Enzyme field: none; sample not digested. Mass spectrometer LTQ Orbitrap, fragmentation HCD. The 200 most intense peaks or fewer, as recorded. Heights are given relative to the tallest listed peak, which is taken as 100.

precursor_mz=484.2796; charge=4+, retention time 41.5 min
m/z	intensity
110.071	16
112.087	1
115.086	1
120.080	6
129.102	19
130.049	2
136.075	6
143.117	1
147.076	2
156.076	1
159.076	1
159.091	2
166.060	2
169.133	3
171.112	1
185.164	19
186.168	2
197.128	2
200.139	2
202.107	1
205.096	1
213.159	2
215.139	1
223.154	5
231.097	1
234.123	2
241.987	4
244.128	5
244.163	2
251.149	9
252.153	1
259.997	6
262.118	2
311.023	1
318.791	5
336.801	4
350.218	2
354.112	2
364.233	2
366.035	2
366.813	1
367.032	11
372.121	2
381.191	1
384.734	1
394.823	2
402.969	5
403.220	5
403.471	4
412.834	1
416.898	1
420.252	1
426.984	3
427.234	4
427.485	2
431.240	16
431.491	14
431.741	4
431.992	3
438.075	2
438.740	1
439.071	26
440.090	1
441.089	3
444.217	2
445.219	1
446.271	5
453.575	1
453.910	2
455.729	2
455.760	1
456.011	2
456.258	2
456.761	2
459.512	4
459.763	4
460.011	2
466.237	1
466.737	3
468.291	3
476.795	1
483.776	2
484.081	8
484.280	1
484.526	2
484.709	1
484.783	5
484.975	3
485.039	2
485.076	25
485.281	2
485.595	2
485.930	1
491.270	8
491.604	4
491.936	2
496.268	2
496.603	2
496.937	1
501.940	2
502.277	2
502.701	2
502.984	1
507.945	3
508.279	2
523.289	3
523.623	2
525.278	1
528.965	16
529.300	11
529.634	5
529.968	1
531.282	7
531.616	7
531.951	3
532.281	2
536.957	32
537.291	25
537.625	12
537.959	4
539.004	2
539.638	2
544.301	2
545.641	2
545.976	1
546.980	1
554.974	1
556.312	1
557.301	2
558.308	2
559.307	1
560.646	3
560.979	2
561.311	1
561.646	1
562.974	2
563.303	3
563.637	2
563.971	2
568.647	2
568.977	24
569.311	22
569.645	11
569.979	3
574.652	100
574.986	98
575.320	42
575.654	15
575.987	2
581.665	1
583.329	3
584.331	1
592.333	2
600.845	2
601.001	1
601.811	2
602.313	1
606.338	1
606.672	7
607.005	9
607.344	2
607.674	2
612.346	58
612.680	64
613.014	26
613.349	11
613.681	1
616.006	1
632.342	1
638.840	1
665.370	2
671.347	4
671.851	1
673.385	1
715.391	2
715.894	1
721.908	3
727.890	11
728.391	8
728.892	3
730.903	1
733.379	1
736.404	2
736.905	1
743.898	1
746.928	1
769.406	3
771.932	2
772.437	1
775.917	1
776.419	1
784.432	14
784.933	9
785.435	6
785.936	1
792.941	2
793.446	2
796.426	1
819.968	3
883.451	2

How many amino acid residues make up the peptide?
A total of 15 residues.

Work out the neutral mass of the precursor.
1933.089 Da; that is (m/z − 1.00728) times 4.

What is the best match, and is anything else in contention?
- VLHLLRYRNWHARSL, probability 0.99

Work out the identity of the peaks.
- 446.271: y4
- 583.329: y5 +H
- 769.406: y6 +W
- 883.451: y7 +N
- 601.811: y9++ +YR
- 453.575: y10+++ +R
- 736.404: y11++ +L
- 491.270: y11+++
- 792.941: y12++ +L
- 528.965: y12+++
- 574.652: y13+++ +H
- 431.240: y13++++
- 612.346: y14+++ +L
- 459.512: y14++++
- 213.159: b2 +VL
- 350.218: b3 +H
- 671.347: y10-NH3++
- 727.890: y11-NH3++
- 784.432: y12-NH3++
- 185.164: a2
- 484.280: p++++
- 223.154: int(LH-CO)
- 251.149: int(LH)
- 364.233: int(LHL)
- 110.071: imm H
- 112.087: imm R-NH3
- 136.075: imm Y
- 159.091: imm W
- 186.168: a2 M+1
- 252.153: int(LH) M+1
- 431.491: y13++++ M+1
- 431.741: y13++++ M+2
- 431.992: y13++++ M+3
- 453.910: y10+++ M+1
- 459.763: y14++++ M+1
- 460.011: y14++++ M+2
- 491.604: y11+++ M+1
- 491.936: y11+++ M+2
- 529.300: y12+++ M+1
- 529.634: y12+++ M+2
- 529.968: y12+++ M+3
- 574.986: y13+++ M+1
- 575.320: y13+++ M+2
- 575.654: y13+++ M+3
- 584.331: y5 M+1
- 602.313: y9++ M+1
- 612.680: y14+++ M+1
- 613.014: y14+++ M+2
- 613.349: y14+++ M+3
- 671.851: y10-NH3++ M+1
- 728.391: y11-NH3++ M+1
- 728.892: y11-NH3++ M+2
- 736.905: y11++ M+1
- 784.933: y12-NH3++ M+1
- 785.435: y12-NH3++ M+2
- 785.936: y12-NH3++ M+3
- 793.446: y12++ M+1